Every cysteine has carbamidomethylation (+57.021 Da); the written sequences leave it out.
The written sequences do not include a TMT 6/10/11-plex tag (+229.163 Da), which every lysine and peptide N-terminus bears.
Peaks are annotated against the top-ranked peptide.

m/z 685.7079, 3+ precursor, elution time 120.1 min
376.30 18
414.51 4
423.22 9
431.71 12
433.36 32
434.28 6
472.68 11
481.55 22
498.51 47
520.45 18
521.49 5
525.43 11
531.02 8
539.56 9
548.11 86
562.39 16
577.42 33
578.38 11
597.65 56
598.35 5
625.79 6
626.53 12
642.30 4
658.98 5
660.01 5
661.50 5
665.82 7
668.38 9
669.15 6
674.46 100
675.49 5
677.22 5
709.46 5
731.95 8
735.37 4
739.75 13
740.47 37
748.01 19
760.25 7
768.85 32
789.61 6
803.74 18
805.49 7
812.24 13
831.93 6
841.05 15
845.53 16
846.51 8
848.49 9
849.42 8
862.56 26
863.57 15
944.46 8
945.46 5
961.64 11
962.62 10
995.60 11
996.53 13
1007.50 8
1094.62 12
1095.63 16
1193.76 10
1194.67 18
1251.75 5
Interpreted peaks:
376.30 y1 +K
433.36 y2 +G
520.45 y3 +S
577.42 y4 +G
805.49 y6 +NN
862.56 y7 +G
961.64 y8 +V
481.55 y8(2+)
531.02 y9(2+) +V
661.50 y11(2+) +NF
848.49 b6
995.60 b7 +F
498.51 b7(2+)
1094.62 b8 +V
548.11 b8(2+)
1193.76 b9 +V
597.65 b9(2+)
768.85 b13(2+)
812.24 b14(2+) +S
845.53 y7-NH3
578.38 y4 iso1
846.51 y7-NH3 iso1
863.57 y7 iso1
Suggested sequence: FGSNVNFVVGNNGSGK
Certainty: near certain
Alternative assignments: none found
Mods: only the fixed ones
Theoretical neutral mass: 2054.0951 Da
Mass error: +3.3 ppm
Explained intensity: 51%
Backbone bonds with an ion: 10 of 15
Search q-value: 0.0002
Protein match: Structural maintenance of chromosomes protein 6 (SMC6, Q96SB8)
Precursor neutral mass: 2054.102 Da
Order not fixed by the main ion series: F1-V5

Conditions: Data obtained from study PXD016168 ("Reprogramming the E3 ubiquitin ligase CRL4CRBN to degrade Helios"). The biological source of the sample is Homo sapiens. Recorded for this sample: run type: fraction series; strain: Jurkat; material: cells; health: T-cell acute lymphoblastic leukemia cell line; time: 4 hours; tmt channels: vehicle (DMSO) x3, ALV1 1 µM, ALV2 1 µM; fraction: 15. Digested with trypsin. Mass spectrometer: Orbitrap Fusion Lumos. Fragmentation method: CID. Expect fragment mass errors of up to 0.5 m/z.